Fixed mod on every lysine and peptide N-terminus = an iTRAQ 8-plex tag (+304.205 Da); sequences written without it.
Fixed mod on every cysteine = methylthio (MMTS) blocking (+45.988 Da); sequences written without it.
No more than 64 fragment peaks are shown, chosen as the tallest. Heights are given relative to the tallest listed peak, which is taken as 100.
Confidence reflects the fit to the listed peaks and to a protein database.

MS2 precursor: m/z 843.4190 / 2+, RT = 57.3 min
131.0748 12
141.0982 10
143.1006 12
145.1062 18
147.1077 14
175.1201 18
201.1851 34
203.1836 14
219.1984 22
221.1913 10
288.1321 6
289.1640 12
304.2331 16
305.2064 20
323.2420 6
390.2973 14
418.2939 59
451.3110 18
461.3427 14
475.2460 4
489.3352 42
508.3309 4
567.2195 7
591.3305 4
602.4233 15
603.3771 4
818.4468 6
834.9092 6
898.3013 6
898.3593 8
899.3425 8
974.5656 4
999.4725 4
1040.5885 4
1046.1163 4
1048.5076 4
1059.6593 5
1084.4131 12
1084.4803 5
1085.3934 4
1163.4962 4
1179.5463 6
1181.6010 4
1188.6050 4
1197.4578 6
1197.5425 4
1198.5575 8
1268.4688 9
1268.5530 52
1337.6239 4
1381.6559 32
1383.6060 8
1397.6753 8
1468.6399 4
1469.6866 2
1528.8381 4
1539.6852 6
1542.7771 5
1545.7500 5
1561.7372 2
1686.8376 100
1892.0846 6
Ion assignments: 175.1201 is y1 +R, 289.1640 is y2 +N, 1084.4131 is y8, 1268.5530 is y10 +AI, 418.2939 is b1 +I, 489.3352 is b2 +A, 602.4233 is b3 +I, 1397.6753 is b9, 390.2973 is a1, 461.3427 is a2, 834.9092 is precursor-NH3²⁺
Leading candidate: IAIWTTECENR
Estimated confidence: high
PTMs: only the fixed ones; Theoretical neutral mass: 1684.8220 Da; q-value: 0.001

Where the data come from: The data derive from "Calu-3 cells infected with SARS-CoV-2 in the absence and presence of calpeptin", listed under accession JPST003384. Sampled organism(s): Homo sapiens. The sample: strain: Calu-3; material: cells. Digestion protease: trypsin. Source instrument: TripleTOF 5600.